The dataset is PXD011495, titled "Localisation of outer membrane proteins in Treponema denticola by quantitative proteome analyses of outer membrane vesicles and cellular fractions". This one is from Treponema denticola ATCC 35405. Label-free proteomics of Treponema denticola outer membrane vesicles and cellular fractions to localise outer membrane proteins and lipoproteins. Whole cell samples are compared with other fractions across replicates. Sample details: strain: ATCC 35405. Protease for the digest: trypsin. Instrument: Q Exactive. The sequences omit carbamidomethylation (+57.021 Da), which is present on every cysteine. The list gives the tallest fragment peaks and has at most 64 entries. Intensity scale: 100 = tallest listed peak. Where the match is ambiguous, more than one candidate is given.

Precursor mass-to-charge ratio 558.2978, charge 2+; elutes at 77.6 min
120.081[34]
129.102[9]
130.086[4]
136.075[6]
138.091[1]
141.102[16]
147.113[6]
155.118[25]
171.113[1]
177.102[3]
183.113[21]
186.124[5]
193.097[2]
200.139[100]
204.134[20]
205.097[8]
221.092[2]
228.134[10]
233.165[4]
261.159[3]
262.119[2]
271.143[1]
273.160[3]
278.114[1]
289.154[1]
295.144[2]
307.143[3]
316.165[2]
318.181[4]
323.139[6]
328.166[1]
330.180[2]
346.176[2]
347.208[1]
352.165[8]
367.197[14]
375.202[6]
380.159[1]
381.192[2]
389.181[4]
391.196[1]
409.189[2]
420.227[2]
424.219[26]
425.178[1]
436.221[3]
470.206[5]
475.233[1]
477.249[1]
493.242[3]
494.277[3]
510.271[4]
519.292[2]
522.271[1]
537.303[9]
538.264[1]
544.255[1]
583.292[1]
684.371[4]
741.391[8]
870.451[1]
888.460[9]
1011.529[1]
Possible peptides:
- NIFGFLGYGK (firm, 99%)
Modified residues: none | Formula: C55H78N12O13 | Precursor error: -0.1 ppm | Backbone bonds with an ion: 8 of 9 | Protein: Outer membrane protein beta-barrel domain-containing protein (TDE_2508, Q73JV3) | Location: 55-64 | Protein's organism: Treponema denticola | Residues the ladder does not order: N1-I2
Ions assigned:
120.08 → immonium F
129.10 → y1-H2O
130.09 → y1-NH3
136.08 → immonium Y
147.11 → y1
171.11 → int LG
177.10 → int FG-CO
186.12 → y2-H2O
193.10 → int GY-CO
200.14 → a2
204.13 → y2
205.10 → int FG
221.09 → int GY
228.13 → b2
233.17 → int IF-CO
261.16 → int IF
278.11 → int GYG
318.18 → int IFG
347.21 → a3
352.17 → int FGF
367.20 → y3
375.20 → b3
391.20 → int LGYG
424.22 → y4
436.22 → y8-NH3++
537.30 → y5
684.37 → y6
741.39 → y7
888.46 → y8